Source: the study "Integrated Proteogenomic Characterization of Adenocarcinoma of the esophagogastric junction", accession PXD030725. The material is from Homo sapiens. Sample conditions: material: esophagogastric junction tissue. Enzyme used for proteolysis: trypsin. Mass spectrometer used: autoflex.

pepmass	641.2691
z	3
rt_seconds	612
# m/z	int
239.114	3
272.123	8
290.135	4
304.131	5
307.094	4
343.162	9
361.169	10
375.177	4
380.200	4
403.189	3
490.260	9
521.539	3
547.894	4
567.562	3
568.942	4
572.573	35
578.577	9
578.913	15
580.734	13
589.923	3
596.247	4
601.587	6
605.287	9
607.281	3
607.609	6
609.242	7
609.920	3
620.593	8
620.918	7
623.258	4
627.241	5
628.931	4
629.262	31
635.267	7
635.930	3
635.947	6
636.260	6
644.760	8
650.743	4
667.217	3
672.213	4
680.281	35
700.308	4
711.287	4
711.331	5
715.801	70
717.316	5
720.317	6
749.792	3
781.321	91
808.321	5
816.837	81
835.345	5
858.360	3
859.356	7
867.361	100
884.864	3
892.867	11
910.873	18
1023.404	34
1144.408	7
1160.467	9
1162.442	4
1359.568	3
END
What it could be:
1. TSTAMAAQHGMDDDGTGQK (99%)
Modifications: none; Molecular formula: C74H120N24O32S2; Calculated monoisotopic mass: 1920.7942 Da; Precursor mass error: -4.5 ppm; Observed mass: 1920.785 Da; Specificity: one end was not made by the enzyme
Peak annotations:
y5 490.260
y6 605.287
y7 720.317
y8 835.345
y10 1023.404
y11 1160.467
y11^2+ 580.734
y12^2+ 644.760
y13 1359.568
y13^2+ 680.281
y14^2+ 715.801
y15^2+ 781.321
y16^2+ 816.837
y17^2+ 867.361
y17^3+ 578.577
y18^2+ 910.873
b3 290.135
b4 361.169
y12-NH3^2+ 636.260
y16-NH3^2+ 808.321
y17-H2O^2+ 858.360
b3-H2O 272.123
b4-H2O 343.162
b13-NH3^2+ 650.743
prec-H2O^3+ 635.267
internal TAM 304.131
y17^3+ isotope 578.913